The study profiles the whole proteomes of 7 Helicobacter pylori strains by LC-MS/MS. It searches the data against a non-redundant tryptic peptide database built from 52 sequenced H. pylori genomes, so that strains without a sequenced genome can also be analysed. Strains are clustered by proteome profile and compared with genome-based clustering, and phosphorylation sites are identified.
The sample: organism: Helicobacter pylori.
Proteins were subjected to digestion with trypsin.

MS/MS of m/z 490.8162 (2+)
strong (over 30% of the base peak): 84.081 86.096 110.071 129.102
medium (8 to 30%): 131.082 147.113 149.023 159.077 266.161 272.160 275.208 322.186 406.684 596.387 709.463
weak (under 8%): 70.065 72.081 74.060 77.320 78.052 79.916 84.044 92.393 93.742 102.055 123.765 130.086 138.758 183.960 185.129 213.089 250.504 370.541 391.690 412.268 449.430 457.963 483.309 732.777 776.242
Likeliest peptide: SALLLAHKK
Chance of being right: 50%
Competing matches: SAILLAHKK - 50%
Peak annotations (top candidate): {"86.096": "Imm-L/I", "110.071": "Imm-H", "129.102": "y1-18", "84.081": "Imm-K-17", "131.082": "a2", "596.387": "y5", "322.186": "int. LAH", "159.077": "b2", "272.160": "b3", "709.463": "y6", "275.208": "y2", "266.161": "int. HK", "147.113": "y1", "185.129": "int. AL", "483.309": "y4", "412.268": "y3", "130.086": "y1-17"}